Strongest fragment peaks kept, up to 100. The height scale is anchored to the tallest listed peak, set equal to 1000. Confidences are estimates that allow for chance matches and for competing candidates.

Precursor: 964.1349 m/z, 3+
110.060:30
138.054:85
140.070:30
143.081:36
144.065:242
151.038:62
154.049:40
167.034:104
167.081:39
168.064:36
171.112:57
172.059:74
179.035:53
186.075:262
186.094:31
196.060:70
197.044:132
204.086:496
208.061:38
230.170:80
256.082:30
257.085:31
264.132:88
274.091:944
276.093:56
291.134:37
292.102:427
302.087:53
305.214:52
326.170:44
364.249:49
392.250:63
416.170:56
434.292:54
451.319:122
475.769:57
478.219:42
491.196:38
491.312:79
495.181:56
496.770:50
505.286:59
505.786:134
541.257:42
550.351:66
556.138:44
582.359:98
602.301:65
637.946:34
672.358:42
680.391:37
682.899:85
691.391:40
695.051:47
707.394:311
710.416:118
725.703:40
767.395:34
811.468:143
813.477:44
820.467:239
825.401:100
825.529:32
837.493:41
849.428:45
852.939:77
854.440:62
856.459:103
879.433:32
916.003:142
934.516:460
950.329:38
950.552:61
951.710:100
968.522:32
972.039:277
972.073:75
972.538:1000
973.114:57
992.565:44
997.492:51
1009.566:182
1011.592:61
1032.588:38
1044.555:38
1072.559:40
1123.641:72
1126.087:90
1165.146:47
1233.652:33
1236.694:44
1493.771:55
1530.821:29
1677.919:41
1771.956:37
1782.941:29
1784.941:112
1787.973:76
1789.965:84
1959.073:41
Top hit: [TMTpro]-SVSEINPTTQMK[TMTpro] with O-linked sugar of composition HexNAc1Hex1NeuAc2 (+947.323 Da) (unlocalised) - 0.90
Annotation: {"y1 +K[TMTpro]": 451.319, "y2 +M": 582.359, "y3 +Q": 710.416, "y4 +T": 811.468, "y6 +PT": 1009.566, "y6 2+": 505.286, "y8 +IN": 1236.694, "b1 +[TMTpro]-S": 392.250, "b2 +V": 491.312, "b4 +SE": 707.394, "b5 +I": 820.467, "b6 +N": 934.516, "b9 +PTT": 1233.652, "y1-NH3": 434.292, "y6-NH3 2+": 496.770, "a1": 364.249, "a3": 550.351, "HexNAc fragment": 138.054, "HexNAc fragment": 144.065, "HexNAc-2H2O": 168.064, "HexNAc-H2O": 186.075, "HexNAc": 204.086, "NeuAc-H2O": 274.091, "NeuAc": 292.102, "Y0 2+": 972.039, "intact tag": 305.214}

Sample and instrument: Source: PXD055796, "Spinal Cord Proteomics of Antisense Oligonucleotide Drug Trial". Material from Homo sapiens was analysed. Sample conditions: run type: fraction series; material: spinal cord tissue; extract: high-pH reversed-phase peptide fraction; fraction: 57. The peptides result from digestion with trypsin. Mass spectrometer Orbitrap Astral, fragmentation HCD.